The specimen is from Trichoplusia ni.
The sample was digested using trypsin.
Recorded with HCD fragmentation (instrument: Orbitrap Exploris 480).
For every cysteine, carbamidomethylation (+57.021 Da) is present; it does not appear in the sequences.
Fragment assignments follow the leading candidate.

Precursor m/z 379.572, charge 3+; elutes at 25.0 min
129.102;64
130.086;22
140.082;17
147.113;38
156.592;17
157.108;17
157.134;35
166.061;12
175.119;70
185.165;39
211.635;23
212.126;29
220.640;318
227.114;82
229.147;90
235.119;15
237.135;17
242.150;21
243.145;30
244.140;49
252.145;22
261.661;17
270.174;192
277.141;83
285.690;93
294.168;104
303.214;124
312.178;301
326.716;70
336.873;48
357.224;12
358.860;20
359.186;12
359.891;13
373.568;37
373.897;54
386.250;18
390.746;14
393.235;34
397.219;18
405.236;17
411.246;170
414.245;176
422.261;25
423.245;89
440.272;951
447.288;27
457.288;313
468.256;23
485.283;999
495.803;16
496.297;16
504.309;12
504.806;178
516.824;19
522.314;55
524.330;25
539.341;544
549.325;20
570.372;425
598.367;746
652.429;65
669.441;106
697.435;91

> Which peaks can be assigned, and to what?
129.10 → y1-H2O
130.09 → y1-NH3
147.11 → y1
212.13 → y3-NH3++
220.64 → y3++
227.11 → b2-NH3
237.14 → int VH
242.15 → int LGA
243.15 → b5++
244.14 → b2
261.66 → y4-NH3++
270.17 → y4++
294.17 → int HR
303.21 → y2
326.72 → y5++
357.22 → b3
373.57 → precursor-H2O+++
373.90 → precursor-NH3+++
386.25 → a4
390.75 → y7++
393.24 → int VHR
397.22 → b4-NH3
414.25 → b4
422.26 → y3-H2O
423.25 → y3-NH3
440.27 → y3
447.29 → y8++
457.29 → a5
468.26 → b5-NH3
485.28 → b5
495.80 → b9++
516.82 → y9-NH3++
522.31 → y4-NH3
539.34 → y4
570.37 → a6
598.37 → b6
652.43 → y5
669.44 → a7
697.44 → b7

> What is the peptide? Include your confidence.
* SRLGALVHRK	0.99

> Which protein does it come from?
60S ribosomal protein L7a (LOC113494564, A0A7E5VKL9), residues 190 to 199.

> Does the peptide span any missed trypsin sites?
2; cleavage was missed after R2 and R9.

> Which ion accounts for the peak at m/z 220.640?
Peak at m/z 220.640, assigned y3++: the last 3 residues (HRK), charge 2+.

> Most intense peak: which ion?
At m/z 485.283 the ion is b5, which denotes the first 5 residues (SRLGA), charge 1+.